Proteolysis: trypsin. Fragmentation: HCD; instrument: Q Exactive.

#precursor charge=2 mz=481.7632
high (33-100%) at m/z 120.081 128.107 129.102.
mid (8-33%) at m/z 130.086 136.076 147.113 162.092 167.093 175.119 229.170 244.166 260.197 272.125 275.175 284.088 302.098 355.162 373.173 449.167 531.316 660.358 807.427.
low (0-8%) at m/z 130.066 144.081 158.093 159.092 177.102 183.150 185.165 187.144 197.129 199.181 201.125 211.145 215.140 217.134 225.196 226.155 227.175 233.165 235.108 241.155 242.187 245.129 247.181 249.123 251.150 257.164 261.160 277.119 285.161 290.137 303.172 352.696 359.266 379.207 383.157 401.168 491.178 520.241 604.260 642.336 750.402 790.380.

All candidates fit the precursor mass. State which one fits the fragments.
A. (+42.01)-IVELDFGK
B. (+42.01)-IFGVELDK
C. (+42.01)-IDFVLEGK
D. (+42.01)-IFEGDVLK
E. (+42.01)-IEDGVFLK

The answer is D.

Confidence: 0.90
Fragment assignments:
- 120.081: Imm-F
- 128.107: a1+
- 129.102: y1-H2O+
- 130.086: y1-NH3+
- 147.113: y1+
- 242.187: y2-H2O+
- 249.123: internal FE-CO
- 260.197: y2+
- 272.125: internal GDV
- 275.175: a2+
- 277.119: internal FE
- 284.088: internal EGD-H2O
- 285.161: b2-H2O+
- 302.098: internal EGD
- 303.172: b2+
- 359.266: y3+
- 401.168: internal EGDV
- 449.167: internal FEGD
- 531.316: y5+
- 604.260: b5+
- 660.358: y6+
- 807.427: y7+